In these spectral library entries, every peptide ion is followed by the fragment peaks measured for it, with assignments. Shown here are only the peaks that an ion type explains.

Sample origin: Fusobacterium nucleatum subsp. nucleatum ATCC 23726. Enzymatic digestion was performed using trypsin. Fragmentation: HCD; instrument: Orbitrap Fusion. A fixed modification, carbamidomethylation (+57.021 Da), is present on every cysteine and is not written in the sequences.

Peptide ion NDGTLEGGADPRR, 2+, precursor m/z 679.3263
1. MZ=175.119 int=358 label=y1
2. MZ=186.087 int=24 label=internal-GGA
3. MZ=202.083 int=41 label=a2
4. MZ=215.138 int=35 label=internal-TL
5. MZ=230.077 int=136 label=b2
6. MZ=243.134 int=45 label=internal-LE
7. MZ=254.162 int=66 label=internal-PR
8. MZ=274.104 int=31 label=internal-DGT
9. MZ=287.098 int=34 label=b3
10. MZ=364.694 int=76 label=y7(2+)
11. MZ=370.136 int=158 label=b4-H2O
12. MZ=388.147 int=122 label=b4
13. MZ=410.263 int=76 label=y3-H2O
14. MZ=411.247 int=156 label=y3-NH3
15. MZ=428.273 int=999 label=y3
16. MZ=483.219 int=56 label=b5-H2O
17. MZ=485.758 int=40 label=y9(2+)
18. MZ=564.793 int=310 label=y11(2+)
19. MZ=613.250 int=31 label=b6-NH3
20. MZ=670.323 int=39 label=parent-H2O(2+)
21. MZ=670.815 int=81 label=parent-NH3(2+)
22. MZ=711.355 int=76 label=y7-NH3
23. MZ=728.381 int=102 label=y7
24. MZ=840.396 int=33 label=y8-NH3
25. MZ=857.428 int=50 label=y8
26. MZ=930.378 int=53 label=b10
27. MZ=953.483 int=76 label=y9-NH3
28. MZ=970.506 int=36 label=y9
Assignment confidence: 99%

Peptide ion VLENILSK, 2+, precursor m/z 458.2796
1. MZ=102.055 int=199 label=immonium E
2. MZ=129.102 int=625 label=y1-H2O
3. MZ=130.086 int=358 label=y1-NH3
4. MZ=147.113 int=786 label=y1
5. MZ=185.165 int=999 label=a2
6. MZ=213.160 int=222 label=b2
7. MZ=216.135 int=78 label=y2-H2O
8. MZ=234.145 int=366 label=y2
9. MZ=339.167 int=184 label=internal-LEN-H2O
10. MZ=347.229 int=367 label=y3
11. MZ=357.178 int=701 label=internal-LEN
12. MZ=460.314 int=87 label=y4
13. MZ=470.261 int=138 label=internal-LENI
14. MZ=574.357 int=133 label=y5
15. MZ=685.389 int=116 label=y6-H2O
16. MZ=703.399 int=385 label=y6
17. MZ=816.483 int=203 label=y7
Assignment confidence: 99%

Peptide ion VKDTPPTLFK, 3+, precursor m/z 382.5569
1. MZ=120.081 int=494 label=immonium F
2. MZ=129.103 int=999 label=y1-H2O
3. MZ=130.087 int=370 label=y1-NH3
4. MZ=147.113 int=562 label=y1
5. MZ=276.171 int=78 label=y2-H2O
6. MZ=294.182 int=542 label=y2
7. MZ=312.193 int=92 label=internal-PTL
8. MZ=345.178 int=83 label=internal-KDT
9. MZ=407.267 int=78 label=y3
10. MZ=444.247 int=82 label=b4
11. MZ=490.303 int=62 label=y4-H2O
12. MZ=508.314 int=84 label=y4
13. MZ=587.356 int=85 label=y5-H2O
14. MZ=605.367 int=71 label=y5
Assignment confidence: 99%

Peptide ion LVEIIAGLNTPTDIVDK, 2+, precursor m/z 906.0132
1. MZ=147.113 int=137 label=y1
2. MZ=185.165 int=463 label=a2
3. MZ=201.124 int=123 label=internal-VE-CO
4. MZ=213.160 int=606 label=b2
5. MZ=215.139 int=184 label=internal-EI-CO
6. MZ=216.098 int=69 label=internal-NT
7. MZ=227.176 int=90 label=internal-II
8. MZ=228.135 int=95 label=internal-LN
9. MZ=229.119 int=142 label=internal-VE
10. MZ=242.151 int=71 label=internal-IAG
11. MZ=243.135 int=188 label=internal-EI
12. MZ=262.140 int=143 label=y2
13. MZ=285.157 int=76 label=internal-GLN
14. MZ=314.136 int=184 label=internal-PTD
15. MZ=342.203 int=999 label=b3
16. MZ=356.219 int=108 label=internal-EII
17. MZ=361.209 int=121 label=y3
18. MZ=427.220 int=158 label=internal-PTDI
19. MZ=427.256 int=82 label=internal-EIIA
20. MZ=427.293 int=148 label=a4
21. MZ=455.288 int=320 label=b4
22. MZ=474.294 int=122 label=y4
23. MZ=526.288 int=76 label=internal-PTDIV
24. MZ=589.324 int=74 label=y5
25. MZ=641.316 int=89 label=internal-PTDIVD
26. MZ=787.421 int=474 label=y7
27. MZ=888.470 int=135 label=y8
28. MZ=1002.512 int=149 label=y9
29. MZ=1115.598 int=68 label=y10
30. MZ=1172.618 int=276 label=y11
31. MZ=1243.656 int=303 label=y12
32. MZ=1356.740 int=100 label=y13
Assignment confidence: 98%